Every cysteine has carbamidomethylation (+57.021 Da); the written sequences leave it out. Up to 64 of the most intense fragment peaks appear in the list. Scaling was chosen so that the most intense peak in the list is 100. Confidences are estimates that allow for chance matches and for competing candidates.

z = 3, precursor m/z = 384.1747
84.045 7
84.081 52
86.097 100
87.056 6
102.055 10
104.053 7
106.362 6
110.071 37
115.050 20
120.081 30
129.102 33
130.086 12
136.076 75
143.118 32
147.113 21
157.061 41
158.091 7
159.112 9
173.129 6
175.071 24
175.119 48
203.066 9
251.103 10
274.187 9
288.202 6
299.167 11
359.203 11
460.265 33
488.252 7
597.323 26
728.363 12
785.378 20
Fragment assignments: 175.119 [y1], 274.187 [y2], 460.265 [y3], 597.323 [y4], 299.167 [y4++], 728.363 [y5], 785.378 [y6], 203.066 [b2], 158.091 [y1-NH3], 175.071 [a2], 104.053 [immonium M], 110.071 [immonium H], 136.076 [immonium Y]
Top candidate: SDYGMHWVR [very strong]
Formula: C51H71N15O14S | Theoretical neutral mass: 1149.5026 Da | Precursor error: -0.3 ppm | Explained intensity: 43% | Residues whose order the peaks leave open: S1-D2

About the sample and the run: Proteins were subjected to digestion with trypsin. What were the spectra measured on? Q Exactive Plus.